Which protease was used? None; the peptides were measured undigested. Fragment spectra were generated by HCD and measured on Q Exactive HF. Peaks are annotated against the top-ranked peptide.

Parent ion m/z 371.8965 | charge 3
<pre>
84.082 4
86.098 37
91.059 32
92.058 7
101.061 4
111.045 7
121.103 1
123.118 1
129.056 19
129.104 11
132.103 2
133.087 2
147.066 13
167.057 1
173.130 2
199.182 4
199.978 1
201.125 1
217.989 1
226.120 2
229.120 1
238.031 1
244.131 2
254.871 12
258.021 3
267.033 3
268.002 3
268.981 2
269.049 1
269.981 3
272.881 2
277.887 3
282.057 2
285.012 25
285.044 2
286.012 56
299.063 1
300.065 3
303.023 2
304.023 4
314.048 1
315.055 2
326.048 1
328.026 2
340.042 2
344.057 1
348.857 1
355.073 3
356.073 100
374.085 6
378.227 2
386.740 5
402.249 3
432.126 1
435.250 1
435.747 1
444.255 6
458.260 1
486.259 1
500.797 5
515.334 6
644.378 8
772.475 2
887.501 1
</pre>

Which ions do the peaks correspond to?
y(1) +L (132.103), y(3) +NR (402.249), y(4) +I (515.334), y(5) +E (644.378), y(6) +K (772.475), y(6)^2+ (386.740), y(7) +D (887.501), y(7)^2+ (444.255), y(8)^2+ +L (500.797), y(6)-NH3^2+ (378.227), y(7)-H2O^2+ (435.250), a(2) (199.182), imm. K-NH3 (84.082), imm. L/I (86.098), y(7)-H2O^2+ isotope (435.747)

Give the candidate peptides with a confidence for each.
ILDKEINRL
Confidence: 0.99

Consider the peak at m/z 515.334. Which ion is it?
The m/z 515.334 peak is y(4), meaning the last 4 residues (INRL), charge 1+.

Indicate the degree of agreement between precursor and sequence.
Theoretical m/z 371.8924; mass error +11.0 ppm.

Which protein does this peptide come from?
Structural maintenance of chromosomes protein 6 (SMC6, Q96SB8), residues 866 to 874.

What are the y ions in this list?
y1, y3, y4, y5, y6, y7 and y8.